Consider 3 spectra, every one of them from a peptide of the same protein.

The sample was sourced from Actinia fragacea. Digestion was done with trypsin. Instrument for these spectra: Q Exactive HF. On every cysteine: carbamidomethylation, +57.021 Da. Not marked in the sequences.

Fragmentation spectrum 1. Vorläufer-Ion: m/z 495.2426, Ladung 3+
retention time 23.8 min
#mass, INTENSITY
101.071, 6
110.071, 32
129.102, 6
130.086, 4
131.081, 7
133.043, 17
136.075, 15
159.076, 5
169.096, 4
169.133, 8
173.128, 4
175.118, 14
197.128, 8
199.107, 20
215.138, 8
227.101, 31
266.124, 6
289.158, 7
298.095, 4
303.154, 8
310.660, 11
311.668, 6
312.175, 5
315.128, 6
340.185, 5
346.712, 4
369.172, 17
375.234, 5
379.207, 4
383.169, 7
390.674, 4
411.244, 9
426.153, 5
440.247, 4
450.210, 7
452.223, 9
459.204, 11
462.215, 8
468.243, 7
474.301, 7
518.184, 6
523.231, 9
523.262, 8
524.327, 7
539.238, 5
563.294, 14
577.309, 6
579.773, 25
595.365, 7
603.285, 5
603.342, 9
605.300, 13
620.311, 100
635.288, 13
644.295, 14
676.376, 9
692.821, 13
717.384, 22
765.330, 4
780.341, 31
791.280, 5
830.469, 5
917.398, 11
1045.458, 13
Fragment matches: 110.071: immonium H; 133.043: immonium C(cam); 136.075: immonium Y; 169.096: int. PA; 169.133: a2; 175.118: y1; 197.128: b2; 199.107: int. PE-CO; 227.101: int. PE; 266.124: int. GAH; 289.158: y2; 298.095: int. HC; 310.660: y5^2; 340.185: int. PEI; 379.207: int. IGAH; 390.674: y6^2; 426.153: int. GAHC; 452.223: y3; 459.204: y7^2; 462.215: y12^3; 468.243: int. PEIGA; 523.231: y9^2; 523.262: y4; 579.773: y10^2; 603.285: y5-NH3; 605.300: int. PEIGAH; 620.311: y5; 635.288: y11-H2O^2; 644.295: y11^2; 692.821: y12^2; 780.341: y6; 917.398: y7; 1045.458: y9
Candidates, best first:
#1 VPEIGAHCPAYNR (prob. 99%)

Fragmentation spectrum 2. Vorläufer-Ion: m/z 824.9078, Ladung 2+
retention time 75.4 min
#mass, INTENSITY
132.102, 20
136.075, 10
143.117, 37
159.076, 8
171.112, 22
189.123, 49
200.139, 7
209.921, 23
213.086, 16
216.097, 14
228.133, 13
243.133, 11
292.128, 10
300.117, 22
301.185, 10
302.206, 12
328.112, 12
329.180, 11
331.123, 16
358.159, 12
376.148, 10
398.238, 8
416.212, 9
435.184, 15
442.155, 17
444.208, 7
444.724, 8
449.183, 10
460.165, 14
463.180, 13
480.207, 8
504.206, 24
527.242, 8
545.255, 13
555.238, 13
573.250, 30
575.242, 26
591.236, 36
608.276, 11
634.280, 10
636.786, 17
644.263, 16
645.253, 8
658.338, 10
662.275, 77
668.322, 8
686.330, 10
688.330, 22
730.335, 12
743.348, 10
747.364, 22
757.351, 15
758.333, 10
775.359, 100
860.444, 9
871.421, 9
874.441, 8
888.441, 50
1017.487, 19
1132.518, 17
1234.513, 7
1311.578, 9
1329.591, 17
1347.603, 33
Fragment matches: 132.102: y1; 136.075: immonium Y; 159.076: int. TG; 171.112: y2-H2O; 189.123: y2; 213.086: int. PD; 216.097: int. TGG; 228.133: int. GGI; 243.133: int. IE; 292.128: int. YQ; 300.117: b3; 302.206: y3; 329.180: int. TGGI; 331.123: int. DTGG; 358.159: int. IED; 376.148: int. PDY; 435.184: a4; 463.180: b4; 504.206: int. PDYQ; 575.242: int. PDYQA; 591.236: b5; 634.280: a6; 644.263: b6-H2O; 645.253: b6-NH3; 662.275: b6; 688.330: int. PDYQAI; 743.348: y8-H2O; 747.364: a7; 757.351: b7-H2O; 758.333: b7-NH3; 775.359: b7; 860.444: a8; 871.421: b8-NH3; 874.441: y9; 888.441: b8; 1017.487: b9; 1132.518: b10; 1329.591: b13-H2O; 1347.603: b13
Candidates, best first:
#1 SPDYQAIIEDTGGIGL (prob. 99%)

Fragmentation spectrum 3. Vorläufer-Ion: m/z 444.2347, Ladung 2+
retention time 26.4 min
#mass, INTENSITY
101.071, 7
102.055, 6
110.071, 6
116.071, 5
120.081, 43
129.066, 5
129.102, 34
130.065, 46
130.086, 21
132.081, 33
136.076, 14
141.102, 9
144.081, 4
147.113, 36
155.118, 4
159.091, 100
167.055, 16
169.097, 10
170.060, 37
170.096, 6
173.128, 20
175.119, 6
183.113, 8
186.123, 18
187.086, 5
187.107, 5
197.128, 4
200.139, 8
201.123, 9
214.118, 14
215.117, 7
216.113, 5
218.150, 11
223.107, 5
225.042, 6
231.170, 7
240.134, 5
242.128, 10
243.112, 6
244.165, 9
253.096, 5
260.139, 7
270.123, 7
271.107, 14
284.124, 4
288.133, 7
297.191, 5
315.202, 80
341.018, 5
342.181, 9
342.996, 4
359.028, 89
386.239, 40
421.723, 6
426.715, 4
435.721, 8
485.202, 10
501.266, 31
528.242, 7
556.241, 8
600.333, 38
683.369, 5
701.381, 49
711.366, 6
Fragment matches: 129.102: y1-H2O; 130.086: y1-NH3; 141.102: int. AP-CO; 147.113: y1; 159.091: immonium W; 169.097: int. AP; 200.139: y2-H2O; 201.123: y2-NH3; 218.150: y2; 240.134: int. APA; 242.128: y5-H2O^2; 260.139: a2; 270.123: b2-H2O; 284.124: int. DAP; 288.133: b2; 297.191: y3-H2O; 315.202: y3; 386.239: y4; 435.721: p-NH3^2; 501.266: y5; 600.333: y6; 683.369: y7-H2O; 701.381: y7
Candidates, best first:
#1 WTVDAPAK (prob. 99%)

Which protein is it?
Hemicentin-1-like (LOC116297261, A0A6P8I0R0, Actinia tenebrosa).

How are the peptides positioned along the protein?
VPEIGAHCPAYNR (138-150), SPDYQAIIEDTGGIGL (713-728), WTVDAPAK (825-832).

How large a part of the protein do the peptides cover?
In residues: 37 of 1064, or 3%.